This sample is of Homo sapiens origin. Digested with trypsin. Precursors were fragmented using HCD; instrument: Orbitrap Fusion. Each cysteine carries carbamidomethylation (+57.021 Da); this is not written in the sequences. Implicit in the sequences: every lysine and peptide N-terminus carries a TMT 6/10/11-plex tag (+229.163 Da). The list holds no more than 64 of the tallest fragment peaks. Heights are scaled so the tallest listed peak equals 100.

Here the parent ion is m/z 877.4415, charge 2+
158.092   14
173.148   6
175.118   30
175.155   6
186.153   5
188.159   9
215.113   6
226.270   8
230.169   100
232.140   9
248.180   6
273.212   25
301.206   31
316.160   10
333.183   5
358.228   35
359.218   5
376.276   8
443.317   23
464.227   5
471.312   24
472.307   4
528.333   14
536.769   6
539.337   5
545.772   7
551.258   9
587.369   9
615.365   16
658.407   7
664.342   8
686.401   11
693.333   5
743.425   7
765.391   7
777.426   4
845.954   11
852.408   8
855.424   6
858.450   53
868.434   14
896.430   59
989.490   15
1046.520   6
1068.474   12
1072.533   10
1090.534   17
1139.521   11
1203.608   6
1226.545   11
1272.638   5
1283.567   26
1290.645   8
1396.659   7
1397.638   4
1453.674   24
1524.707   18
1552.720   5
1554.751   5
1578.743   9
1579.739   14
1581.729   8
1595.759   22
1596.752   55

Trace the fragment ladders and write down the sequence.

The precursor, m/z 877.4415 with charge state 2+, has neutral mass 1752.868 Da.

y ladder as read from the C-terminus, with water plus a proton (19.018) as the base:
y1 175.118: +156.100 = R
y2 232.140: +57.022 = G
y3 333.183: +101.043 = T
y4 464.227: +131.044 = M
y5 551.258: +87.031 = S
y6 664.342: +113.084 = L/I
y7 765.391: +101.049 = T
y8 896.430: +131.039 = M
y10 1068.474: +172.044 = possibly D + G (order not shown)
y11 1139.521: +71.047 = A
y12 1226.545: +87.024 = S
y13 1283.567: +57.022 = G
y14 1396.659: +113.092 = L/I
y15 1453.674: +57.015 = G
Last y ion to whole peptide (MH+): 300.20 = A with the terminal +229.16

b ions: N-terminus first, starting mass one proton (1.007):
b1 301.206: +300.199 = A with the terminal +229.16
b2 358.228: +57.022 = G
b3 471.312: +113.084 = L/I
b4 528.333: +57.021 = G
b5 615.365: +87.032 = S
b6 686.401: +71.036 = A
b7 743.425: +57.024 = G
b8 858.450: +115.025 = D
b9 989.490: +131.040 = M
b10 1090.534: +101.044 = T
b12 1290.645: +200.111 = possibly L/I + S, or T + V (order not shown)

The matching peptide is AGLGSAGDMTLSMTGR; 1752.870 Da is its calculated mass. These steps cannot tell L from I.

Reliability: secure
Ions assigned: y1-NH3 at 158.092, y1 at 175.118, y2-NH3 at 215.113, intact tag at 230.169, y2 at 232.140, a1 at 273.212, b1 at 301.206, y3-NH3 at 316.160, y3 at 333.183, b2 at 358.228, a3 at 443.317, y4 at 464.227, b3 at 471.312, b4 at 528.333, y5 at 551.258, a5 at 587.369, b5 at 615.365, a6 at 658.407, y6 at 664.342, b6 at 686.401, b7 at 743.425, y7 at 765.391, b8 at 858.450, prec-H2O++ at 868.434, y8 at 896.430, b9 at 989.490, y10 at 1068.474, b10-H2O at 1072.533, b10 at 1090.534, y11 at 1139.521, y12 at 1226.545, b12-H2O at 1272.638, y13 at 1283.567, b12 at 1290.645, y14 at 1396.659, y15 at 1453.674